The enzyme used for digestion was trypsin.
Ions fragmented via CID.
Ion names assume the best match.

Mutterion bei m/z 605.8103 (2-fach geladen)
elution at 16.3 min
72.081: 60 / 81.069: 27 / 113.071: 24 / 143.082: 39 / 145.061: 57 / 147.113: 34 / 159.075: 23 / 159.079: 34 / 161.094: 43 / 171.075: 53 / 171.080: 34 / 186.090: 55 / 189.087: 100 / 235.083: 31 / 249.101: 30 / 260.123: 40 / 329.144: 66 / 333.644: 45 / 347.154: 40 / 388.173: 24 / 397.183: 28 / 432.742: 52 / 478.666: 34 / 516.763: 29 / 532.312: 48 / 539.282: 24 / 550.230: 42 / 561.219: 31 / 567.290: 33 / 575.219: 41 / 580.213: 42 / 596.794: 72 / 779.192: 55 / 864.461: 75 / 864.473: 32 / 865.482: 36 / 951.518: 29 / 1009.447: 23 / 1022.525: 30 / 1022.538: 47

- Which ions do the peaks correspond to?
  y1 +K (147.113), y4 +C(+57.02)FL (567.290), y7 +PTV (864.461), y7^2 (432.742), y9 +AS (1022.538), b2 +TS (189.087), b3 +A (260.123), b4 +S (347.154), b2-H2O (171.075), b4-H2O (329.144), a2 (161.094), precursor-H2O^2 (596.794), int SA (159.075), imm. V (72.081)

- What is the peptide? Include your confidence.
  TSASPTVC(+57.02)FLK - 0.98